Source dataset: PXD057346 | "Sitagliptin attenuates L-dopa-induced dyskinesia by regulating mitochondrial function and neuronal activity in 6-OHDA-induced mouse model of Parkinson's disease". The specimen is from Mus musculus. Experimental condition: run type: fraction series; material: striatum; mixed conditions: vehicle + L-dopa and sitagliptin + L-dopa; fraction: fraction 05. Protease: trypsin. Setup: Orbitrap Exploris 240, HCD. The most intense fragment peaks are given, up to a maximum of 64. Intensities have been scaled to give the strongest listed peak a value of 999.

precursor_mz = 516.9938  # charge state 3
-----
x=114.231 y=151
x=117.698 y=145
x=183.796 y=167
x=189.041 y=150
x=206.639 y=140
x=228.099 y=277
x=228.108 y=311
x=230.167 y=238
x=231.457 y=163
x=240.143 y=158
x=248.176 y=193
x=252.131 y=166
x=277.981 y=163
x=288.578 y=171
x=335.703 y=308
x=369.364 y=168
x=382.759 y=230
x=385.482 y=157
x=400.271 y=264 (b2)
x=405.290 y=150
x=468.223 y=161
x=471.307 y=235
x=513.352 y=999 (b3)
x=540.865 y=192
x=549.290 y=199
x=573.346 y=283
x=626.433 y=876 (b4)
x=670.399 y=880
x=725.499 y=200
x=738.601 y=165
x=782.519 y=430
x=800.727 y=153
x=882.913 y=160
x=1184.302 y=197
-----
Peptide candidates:
- [TMT6plex]-LGIIYRDLK[TMT6plex]: 40%
- [TMT6plex]-LGIIYRDIK[TMT6plex]: 40%
Leucine and isoleucine cannot be told apart here.